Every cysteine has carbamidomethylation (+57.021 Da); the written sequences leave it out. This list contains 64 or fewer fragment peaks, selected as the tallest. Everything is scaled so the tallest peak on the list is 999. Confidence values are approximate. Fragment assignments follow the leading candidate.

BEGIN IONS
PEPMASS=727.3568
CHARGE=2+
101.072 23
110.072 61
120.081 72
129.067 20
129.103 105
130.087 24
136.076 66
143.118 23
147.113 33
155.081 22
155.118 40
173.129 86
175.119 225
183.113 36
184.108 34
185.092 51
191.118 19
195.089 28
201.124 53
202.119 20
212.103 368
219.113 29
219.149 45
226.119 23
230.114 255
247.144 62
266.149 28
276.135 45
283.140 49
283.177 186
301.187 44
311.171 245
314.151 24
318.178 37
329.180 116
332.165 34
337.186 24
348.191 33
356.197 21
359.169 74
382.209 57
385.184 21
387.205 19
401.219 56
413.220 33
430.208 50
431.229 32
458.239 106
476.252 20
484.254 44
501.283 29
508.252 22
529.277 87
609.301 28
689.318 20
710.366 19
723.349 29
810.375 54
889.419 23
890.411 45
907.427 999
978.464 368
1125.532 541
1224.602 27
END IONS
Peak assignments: 175.119 = y1; 508.252 = y4; 609.301 = y5; 723.349 = y6; 810.375 = y7; 907.427 = y8; 978.464 = y9; 1125.532 = y10; 1224.602 = y11; 129.067 = b2; 230.114 = b3; 329.180 = b4; 476.252 = b5; 889.419 = y8-H2O; 212.103 = b3-H2O; 311.171 = b4-H2O; 458.239 = b5-H2O; 529.277 = b6-H2O; 101.072 = a2; 202.119 = a3; 301.187 = a4; 173.129 = int(TV-CO); 183.113 = int(TV-H2O); 185.092 = int(PS); 191.118 = int(FA-CO); 201.124 = int(TV); 219.113 = int(FA); 219.149 = int(VF-CO); 247.144 = int(VF); 348.191 = int(TVF); 120.081 = imm. F
ID: GATVFAPSNTAFDR
Match probability: 0.99
Mods: none | Elemental formula: C64H96N18O21 | Calculated monoisotopic mass: 1452.6997 Da | Neutral mass: 1452.699 Da | Residues whose order the peaks leave open: G1-A2, A11-D13

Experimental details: This one is from Verticillium dahliae JR2. Sample details: strain: JR2; material: mycelium; medium: potato dextrose medium; time: 5 days growth; extract: GFP-Trap pull-down eluate. The digest was prepared with trypsin. The experiment used Q Exactive HF as its mass spectrometer. The peak lists were processed by MaxQuant, which moves fragments of known charge to their 1+ m/z.